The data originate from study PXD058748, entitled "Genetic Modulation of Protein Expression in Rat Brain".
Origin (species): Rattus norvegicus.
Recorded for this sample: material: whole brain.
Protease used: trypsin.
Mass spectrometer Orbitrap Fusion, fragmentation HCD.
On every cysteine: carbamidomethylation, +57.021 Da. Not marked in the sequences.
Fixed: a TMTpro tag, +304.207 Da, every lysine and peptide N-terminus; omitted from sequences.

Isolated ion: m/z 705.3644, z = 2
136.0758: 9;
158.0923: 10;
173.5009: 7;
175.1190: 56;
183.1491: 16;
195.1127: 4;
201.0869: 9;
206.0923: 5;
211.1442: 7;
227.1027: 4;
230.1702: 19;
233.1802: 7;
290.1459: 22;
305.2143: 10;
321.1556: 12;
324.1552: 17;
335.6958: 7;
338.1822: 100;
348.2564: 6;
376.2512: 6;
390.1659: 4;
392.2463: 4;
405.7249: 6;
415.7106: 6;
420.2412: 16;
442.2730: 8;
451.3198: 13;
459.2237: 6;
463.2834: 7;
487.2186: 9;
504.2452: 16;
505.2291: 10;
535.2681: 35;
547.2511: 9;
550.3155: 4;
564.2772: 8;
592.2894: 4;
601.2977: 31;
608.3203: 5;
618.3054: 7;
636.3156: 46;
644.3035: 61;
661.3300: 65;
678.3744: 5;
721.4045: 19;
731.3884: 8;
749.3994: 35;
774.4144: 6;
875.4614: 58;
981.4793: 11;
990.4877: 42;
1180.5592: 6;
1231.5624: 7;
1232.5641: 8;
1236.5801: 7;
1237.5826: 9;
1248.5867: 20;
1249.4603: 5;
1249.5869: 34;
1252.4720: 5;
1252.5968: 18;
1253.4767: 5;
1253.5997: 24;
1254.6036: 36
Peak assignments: y1 +R 175.12, y2 +Y 338.18, y4 +PE 564.28, y5 +P 661.33, y6 +I 774.41, y7 +T 875.46, y8 +D 990.49, b1 +D 420.24, b2 +D 535.27, b3 +T 636.32, b4 +I 749.40, y1-NH3 158.09, y2-NH3 321.16, y4-NH3 547.25, y5-NH3 644.30, b3-H2O 618.31, b4-H2O 731.39, a1 392.25, a3 608.32, a4 721.40, int IP-CO 183.15, int PP 195.11, int IP 211.14, int PE 227.10, int PPE 324.16, int PEY 390.17, int PPEY 487.22, immonium Y 136.08, whole tag 305.21
Rank 1: DDTIPPEYR
Confidence in the match: secure
PTMs: only the fixed ones
Calculated monoisotopic mass: 1408.7159 Da
Precursor error: -1.2 ppm
Share of listed intensity explained: 63%
Source protein: Calpastatin (Cast, P27321)
Measured neutral mass: 1408.714 Da